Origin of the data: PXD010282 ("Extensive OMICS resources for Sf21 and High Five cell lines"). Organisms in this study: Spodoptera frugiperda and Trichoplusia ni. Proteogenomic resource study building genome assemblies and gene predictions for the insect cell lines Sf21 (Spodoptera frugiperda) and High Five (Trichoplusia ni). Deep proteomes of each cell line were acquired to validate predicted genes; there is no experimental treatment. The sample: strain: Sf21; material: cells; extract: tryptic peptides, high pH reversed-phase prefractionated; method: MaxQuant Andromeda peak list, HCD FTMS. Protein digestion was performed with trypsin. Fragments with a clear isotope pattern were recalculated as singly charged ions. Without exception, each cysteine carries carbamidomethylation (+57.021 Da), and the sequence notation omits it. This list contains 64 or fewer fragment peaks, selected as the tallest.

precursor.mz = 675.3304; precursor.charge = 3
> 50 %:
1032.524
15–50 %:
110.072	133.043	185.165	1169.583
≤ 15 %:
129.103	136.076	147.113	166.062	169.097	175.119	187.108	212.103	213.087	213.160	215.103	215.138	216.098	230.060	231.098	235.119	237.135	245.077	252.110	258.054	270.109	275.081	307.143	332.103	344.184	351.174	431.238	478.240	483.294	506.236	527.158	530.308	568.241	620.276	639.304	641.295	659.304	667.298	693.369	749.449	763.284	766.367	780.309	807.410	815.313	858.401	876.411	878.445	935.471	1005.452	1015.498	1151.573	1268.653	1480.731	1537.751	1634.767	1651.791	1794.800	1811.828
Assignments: y1 (175.119) | y3 (431.238) | y4 (530.308) | y5 (693.369) | y6 (807.410) | y7 (878.445) | y8 (935.471) | y9 (1032.524) | y10 (1169.583) | y11 (1268.653) | y13 (1480.731) | y14 (1537.751) | y15 (1651.791) | y16 (1811.828) | b2 (213.160) | y9-NH3 (1015.498) | y15-NH3 (1634.767) | y16-NH3 (1794.800) | a2 (185.165) | int DV-CO (187.108) | int PD (213.087) | int DV (215.103) | int HP (235.119) | int VH (237.135) | int GPD (270.109) | int CN (275.081) | int CNG (332.103) | immonium H (110.072) | immonium C(cam) (133.043) | immonium Y (136.076)
First choice: LVCNGPDVHPGANYVQQR (confidence 99%)
Chemical formula: C86H134N28O27S
Theoretical neutral mass: 2022.9694 Da
Precursor mass error: -0.0 ppm
Backbone bonds with an ion: 14 of 17
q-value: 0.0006
Observed mass: 2022.969 Da